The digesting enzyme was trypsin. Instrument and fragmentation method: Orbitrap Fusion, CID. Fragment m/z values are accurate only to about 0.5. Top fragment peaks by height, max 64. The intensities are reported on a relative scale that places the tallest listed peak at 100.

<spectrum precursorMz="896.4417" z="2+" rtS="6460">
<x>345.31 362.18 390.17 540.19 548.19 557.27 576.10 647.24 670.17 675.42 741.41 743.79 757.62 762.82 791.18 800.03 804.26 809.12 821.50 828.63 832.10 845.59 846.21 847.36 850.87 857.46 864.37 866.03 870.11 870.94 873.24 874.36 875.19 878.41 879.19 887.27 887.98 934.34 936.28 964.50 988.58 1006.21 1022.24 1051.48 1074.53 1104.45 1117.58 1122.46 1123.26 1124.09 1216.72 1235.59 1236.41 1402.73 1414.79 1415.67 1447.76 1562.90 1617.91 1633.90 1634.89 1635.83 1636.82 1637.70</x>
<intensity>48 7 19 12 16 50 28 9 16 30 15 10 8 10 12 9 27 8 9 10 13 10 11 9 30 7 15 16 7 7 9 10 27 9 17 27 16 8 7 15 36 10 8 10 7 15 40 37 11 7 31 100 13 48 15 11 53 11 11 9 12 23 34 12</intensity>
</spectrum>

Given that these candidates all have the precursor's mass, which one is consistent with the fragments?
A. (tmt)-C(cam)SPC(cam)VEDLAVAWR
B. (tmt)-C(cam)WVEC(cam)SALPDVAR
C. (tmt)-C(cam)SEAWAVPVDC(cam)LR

Choice B ((tmt)-C(cam)WVEC(cam)SALPDVAR). b and y ions matched to peaks: 3 for A, 19 for B and 4 for C.

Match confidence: 0.99
Ions assigned:
345.31,y3
362.18,a1
390.17,b1
540.19,y5-NH3
548.19,a2
557.27,y5
576.10,b2
647.24,a3
670.17,y6
675.42,b3
741.41,y7
804.26,b4
828.63,y8
887.27,p-H2O^2
936.28,a5
964.50,b5
988.58,y9
1051.48,b6
1104.45,b7-H2O
1117.58,y10
1122.46,b7
1216.72,y11
1235.59,b8
1236.41,b8 13C
1402.73,y12
1447.76,b10
1617.91,b12